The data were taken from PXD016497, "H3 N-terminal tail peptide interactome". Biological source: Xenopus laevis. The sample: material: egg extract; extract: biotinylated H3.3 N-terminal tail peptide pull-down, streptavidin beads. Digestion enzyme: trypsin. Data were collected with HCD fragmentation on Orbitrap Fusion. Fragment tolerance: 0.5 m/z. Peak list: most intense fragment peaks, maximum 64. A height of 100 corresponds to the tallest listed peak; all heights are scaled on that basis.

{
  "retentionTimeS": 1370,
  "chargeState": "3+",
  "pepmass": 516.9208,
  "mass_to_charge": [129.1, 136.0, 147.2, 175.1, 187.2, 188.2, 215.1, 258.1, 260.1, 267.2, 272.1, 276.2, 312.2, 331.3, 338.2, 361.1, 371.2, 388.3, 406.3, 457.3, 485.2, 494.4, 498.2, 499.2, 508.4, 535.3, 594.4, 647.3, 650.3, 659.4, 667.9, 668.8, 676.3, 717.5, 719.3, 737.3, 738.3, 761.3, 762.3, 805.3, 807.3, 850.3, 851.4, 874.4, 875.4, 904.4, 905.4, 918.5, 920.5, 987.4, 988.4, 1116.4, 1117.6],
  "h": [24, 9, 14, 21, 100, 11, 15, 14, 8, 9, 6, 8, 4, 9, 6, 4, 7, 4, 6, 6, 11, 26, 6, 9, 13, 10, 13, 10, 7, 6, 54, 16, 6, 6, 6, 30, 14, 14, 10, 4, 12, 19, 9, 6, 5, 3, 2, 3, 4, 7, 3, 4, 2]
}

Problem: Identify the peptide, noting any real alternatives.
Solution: TIFAEHISDECKR
Confidence in the match: very strong

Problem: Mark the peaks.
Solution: {"y1": 175.1, "y3": 406.3, "y4": 535.3, "y5": 650.3, "y6": 737.3, "y7": 850.3, "y8": 987.4, "y8++": 494.4, "y9": 1116.4, "y10++": 594.4, "y11++": 667.9, "b2": 215.1, "y3-H2O": 388.3, "y6-H2O": 719.3, "y8-H2O++": 485.2, "a2": 187.2, "y6 isotope": 738.3, "y7 isotope": 851.4, "y8 isotope": 988.4, "y9 isotope": 1117.6}

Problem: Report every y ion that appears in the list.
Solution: y1, y3, y4, y5, y6, y7, y8, y9, y10 and y11.

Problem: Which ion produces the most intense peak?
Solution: m/z: 187.2 | Ion: a2 | Description: the first 2 residues (TI), charge 1+, minus CO

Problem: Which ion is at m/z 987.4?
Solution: For m/z 987.4, the assignment is y8: the last 8 residues (HISDECKR), charge 1+.

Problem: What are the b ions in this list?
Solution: b2.